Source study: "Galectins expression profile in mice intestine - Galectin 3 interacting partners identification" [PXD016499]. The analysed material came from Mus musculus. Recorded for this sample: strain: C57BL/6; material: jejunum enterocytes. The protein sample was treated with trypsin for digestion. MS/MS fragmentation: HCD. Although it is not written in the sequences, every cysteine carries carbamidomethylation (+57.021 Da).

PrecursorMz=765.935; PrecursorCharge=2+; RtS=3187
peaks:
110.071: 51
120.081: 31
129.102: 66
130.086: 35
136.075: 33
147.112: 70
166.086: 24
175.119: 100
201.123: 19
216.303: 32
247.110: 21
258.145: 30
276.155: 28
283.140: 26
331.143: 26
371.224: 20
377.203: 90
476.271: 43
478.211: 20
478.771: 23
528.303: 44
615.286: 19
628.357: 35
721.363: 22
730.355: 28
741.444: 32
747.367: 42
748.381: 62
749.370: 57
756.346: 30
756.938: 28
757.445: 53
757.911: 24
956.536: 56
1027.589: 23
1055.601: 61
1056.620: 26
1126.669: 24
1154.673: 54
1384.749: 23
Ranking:
  RQPVFISQVVTEK (confidence 0.99)
Modified residues: none
Molecular formula: C69H115N19O20
Calculated monoisotopic mass: 1529.8566 Da
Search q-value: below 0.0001
From protein: Protein transport protein Sec31A (Sec31a, Q3UPL0)
Residues: 423-435
Protein's organism: Mus musculus
Ions assigned: 120.081 [Imm-F]; 129.102 [y1-H2O]; 130.086 [y1-NH3]; 147.112 [y1]; 201.123 [int. IS]; 258.145 [y2-H2O]; 276.155 [y2]; 371.224 [b6^2+]; 377.203 [y3]; 476.271 [y4]; 478.771 [b8^2+]; 528.303 [b9^2+]; 628.357 [b5]; 741.444 [b6]; 756.938 [p-H2O^2+]; 956.536 [b8]; 1055.601 [b9]; 1126.669 [a10]; 1154.673 [b10]; 1384.749 [b12]